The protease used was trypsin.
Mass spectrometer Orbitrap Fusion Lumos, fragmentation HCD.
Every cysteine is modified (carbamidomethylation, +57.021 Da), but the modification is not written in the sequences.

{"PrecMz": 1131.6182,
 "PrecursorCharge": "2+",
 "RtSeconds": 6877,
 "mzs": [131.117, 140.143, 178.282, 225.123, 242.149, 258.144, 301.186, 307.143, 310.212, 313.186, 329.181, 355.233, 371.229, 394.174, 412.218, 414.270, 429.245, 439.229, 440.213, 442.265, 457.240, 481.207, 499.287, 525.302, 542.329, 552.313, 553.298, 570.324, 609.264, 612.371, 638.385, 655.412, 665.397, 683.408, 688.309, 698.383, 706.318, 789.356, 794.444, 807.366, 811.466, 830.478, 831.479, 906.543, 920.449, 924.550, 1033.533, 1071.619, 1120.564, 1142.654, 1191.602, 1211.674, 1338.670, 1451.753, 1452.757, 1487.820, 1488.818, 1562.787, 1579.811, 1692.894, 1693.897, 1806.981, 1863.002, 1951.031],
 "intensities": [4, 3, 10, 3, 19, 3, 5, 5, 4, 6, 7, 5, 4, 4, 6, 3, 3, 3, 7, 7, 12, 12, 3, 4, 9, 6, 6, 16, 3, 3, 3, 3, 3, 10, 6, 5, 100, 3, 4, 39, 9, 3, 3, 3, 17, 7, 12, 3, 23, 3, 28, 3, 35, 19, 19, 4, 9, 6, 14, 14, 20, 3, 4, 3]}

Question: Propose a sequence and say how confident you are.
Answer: IQASGILQLFASLLTPQSSCK
Confidence: 90%

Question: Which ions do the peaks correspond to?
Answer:
mz,ion
225.123,b2-NH3
242.149,b2
258.144,int. SGI
307.143,y2
313.186,b3
329.181,int. ASGI
355.233,int. ILQ
371.229,int. SGIL
394.174,y3
429.245,a5
439.229,b5-H2O
440.213,b5-NH3
457.240,b5
481.207,y4
542.329,a6
552.313,b6-H2O
553.298,b6-NH3
570.324,b6
609.264,y5
655.412,a7
665.397,b7-H2O
683.408,b7
688.309,y6-H2O
706.318,y6
789.356,y7-H2O
794.444,b8-NH3
807.366,y7
811.466,b8
906.543,b9-H2O
920.449,y8
924.550,b9
1033.533,y9
1071.619,b10
1120.564,y10
1142.654,b11
1191.602,y11
1211.674,b12-H2O
1338.670,y12
1451.753,y13
1452.757,y13 isotope
1562.787,y14-NH3
1579.811,y14
1692.894,y15
1693.897,y15 isotope
1863.002,y17

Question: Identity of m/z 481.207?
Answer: It is y4 at m/z 481.207: the last 4 residues (SSCK), charge 1+.

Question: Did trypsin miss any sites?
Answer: No missed sites.

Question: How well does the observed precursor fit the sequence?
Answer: The calculated m/z comes out at 1131.6118, for an error of +5.7 ppm.

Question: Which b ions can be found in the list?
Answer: b2, b3, b5, b6, b7, b8, b9, b10 and b11.